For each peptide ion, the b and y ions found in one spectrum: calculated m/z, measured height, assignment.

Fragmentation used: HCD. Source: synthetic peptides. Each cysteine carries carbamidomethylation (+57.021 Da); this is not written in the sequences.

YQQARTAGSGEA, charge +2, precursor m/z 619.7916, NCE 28
219.098:80 = y_2
276.119:120 = y_3
292.129:999 = b_2
363.151:70 = y_4
410.209:20 = b_7^2
420.188:260 = b_3
438.720:30 = b_8^2
474.231:40 = y_10^2
482.236:90 = b_9^2
491.225:110 = b_4
510.746:150 = b_10^2
538.260:100 = y_11^2
575.268:779 = b_11^2
592.257:60 = y_7
647.326:130 = b_5
748.374:220 = b_6
819.411:619 = b_7
876.432:170 = b_8
947.454:989 = y_10
963.464:230 = b_9
1020.486:220 = b_10
1075.513:40 = y_11
1149.528:40 = b_11

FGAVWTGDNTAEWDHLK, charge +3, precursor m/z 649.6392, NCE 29
147.113:220 = y_1
205.097:819 = b_2
260.197:180 = y_2
276.134:999 = b_3
375.203:150 = b_4
397.256:140 = y_3
449.725:30 = y_7^2
512.283:150 = y_4
557.270:40 = y_9^2
561.282:30 = b_5
643.294:300 = y_11^2
693.818:549 = y_12^2
698.362:350 = y_5
719.351:100 = b_7
786.857:989 = y_13^2
827.405:500 = y_6
836.392:180 = y_14^2
871.910:100 = y_15^2
898.442:330 = y_7
900.421:190 = y_16^2
999.489:150 = y_8
1113.532:140 = y_9
1228.559:40 = y_10
1285.581:310 = y_11
1386.628:190 = y_12

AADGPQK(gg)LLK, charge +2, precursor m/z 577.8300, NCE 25
143.081:270 = b_2
147.113:330 = y_1
258.108:220 = b_3
260.197:180 = y_2
315.130:110 = b_4
373.281:140 = y_3
420.769:230 = y_6^2
449.279:579 = y_7^2
504.777:10 = b_9^2
506.793:999 = y_8^2
540.241:30 = b_6
542.311:290 = y_9^2
615.419:120 = y_4
743.477:40 = y_5
782.379:70 = b_7
840.530:340 = y_6
895.463:130 = b_8
897.552:390 = y_7
1008.547:250 = b_9
1012.579:390 = y_8
1083.616:10 = y_9

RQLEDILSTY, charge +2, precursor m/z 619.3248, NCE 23
182.081:300 = y_1
283.129:609 = y_2
370.161:270 = y_3
378.206:50 = b_6^2
398.251:20 = b_3
434.748:230 = b_7^2
478.264:110 = b_8^2
483.245:70 = y_4
527.294:30 = b_4
642.321:90 = b_5
755.405:470 = b_6
868.489:999 = b_7
955.521:739 = b_8
1056.568:230 = b_9

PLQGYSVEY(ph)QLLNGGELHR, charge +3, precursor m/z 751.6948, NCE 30
175.119:180 = y_1
211.144:200 = b_2
312.178:100 = y_2
339.203:200 = b_3
391.699:110 = y_7^2
425.262:80 = y_3
559.287:110 = b_5
611.326:110 = y_5
646.320:50 = b_6
668.347:549 = y_6
745.388:100 = b_7
782.390:999 = y_7
847.898:100 = y_14^2
874.430:360 = b_8
895.474:579 = y_8
957.941:120 = y_16^2
1008.559:210 = y_9
1021.970:90 = y_17^2
1117.460:130 = b_9
1136.617:40 = y_10
1245.519:240 = b_10
1358.603:40 = b_11

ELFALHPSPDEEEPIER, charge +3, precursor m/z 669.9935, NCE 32
175.119:210 = y_1
243.134:180 = b_2
257.653:220 = y_4^2
304.162:110 = y_2
417.246:110 = y_3
514.298:999 = y_4
557.257:90 = y_9^2
643.341:270 = y_5
649.299:50 = y_11^2
717.828:80 = y_12^2
772.384:150 = y_6
809.889:60 = y_14^2
883.423:240 = y_15^2
901.426:140 = y_7
1016.453:100 = y_8
1113.506:190 = y_9
1200.538:70 = y_10
1297.591:500 = y_11

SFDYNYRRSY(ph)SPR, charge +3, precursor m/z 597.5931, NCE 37
175.119:560 = y_1
235.108:593 = b_2
272.172:263 = y_2
350.135:329 = b_3
423.187:143 = y_6^2
501.237:165 = y_7^2
582.769:132 = y_8^2
639.791:230 = y_9^2
689.265:143 = y_5
721.322:735 = y_10^2
778.836:999 = y_11^2

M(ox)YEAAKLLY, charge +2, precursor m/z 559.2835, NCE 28
182.081:999 = y_1
295.165:400 = y_2
311.106:609 = b_2
355.663:50 = b_6^2
408.249:30 = y_3
412.205:230 = b_7^2
440.149:529 = b_3
468.747:180 = b_8^2
511.186:180 = b_4
536.344:160 = y_4
582.223:240 = b_5
607.381:240 = y_5
678.419:569 = y_6
710.318:210 = b_6
807.461:709 = y_7
823.402:839 = b_7
936.486:460 = b_8
970.524:190 = y_8

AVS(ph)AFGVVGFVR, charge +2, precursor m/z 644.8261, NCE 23
171.113:160 = b_2
175.119:80 = y_1
274.187:100 = y_2
338.111:130 = b_3
409.148:100 = b_4
421.256:70 = y_3
440.756:20 = y_8^2
478.277:529 = y_4
556.217:180 = b_5
559.773:70 = y_10^2
577.346:679 = y_5
609.308:40 = y_11^2
613.238:40 = b_6
676.414:160 = y_6
712.307:100 = b_7
733.436:999 = y_7
811.375:60 = b_8
868.396:10 = b_9
880.504:529 = y_8
951.541:120 = y_9
1015.465:20 = b_10
1114.533:10 = b_11
1118.539:250 = y_10

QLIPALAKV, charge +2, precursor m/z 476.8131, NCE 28
118.086:20 = y_1
242.150:260 = b_2
246.181:140 = y_2
299.700:579 = y_6^2
317.218:100 = y_3
355.234:160 = b_3
356.242:60 = y_7^2
418.274:80 = b_8^2
430.302:60 = y_4
501.340:70 = y_5
523.324:10 = b_5
598.392:999 = y_6
707.445:10 = b_7
711.476:250 = y_7
824.560:30 = y_8

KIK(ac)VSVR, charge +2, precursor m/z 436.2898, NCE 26
175.119:110 = y_1
242.186:70 = b_2
315.700:40 = y_5^2
361.219:130 = y_3
372.242:90 = y_6^2
412.292:60 = b_3
460.288:290 = y_4
511.360:30 = b_4
598.392:20 = b_5
630.393:999 = y_5
697.461:40 = b_6
743.477:689 = y_6

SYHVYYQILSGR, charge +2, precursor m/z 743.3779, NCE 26
175.119:20 = y_1
232.140:30 = y_2
319.172:70 = y_3
388.162:699 = b_3
432.257:70 = y_4
487.230:400 = b_4
545.341:60 = y_5
618.330:929 = y_10^2
650.293:130 = b_5
673.399:110 = y_6
699.862:40 = y_11^2
813.357:60 = b_6
836.462:320 = y_7
941.415:40 = b_7
999.526:999 = y_8
1054.499:40 = b_8
1098.594:519 = y_9
1167.583:40 = b_9
1235.653:50 = y_10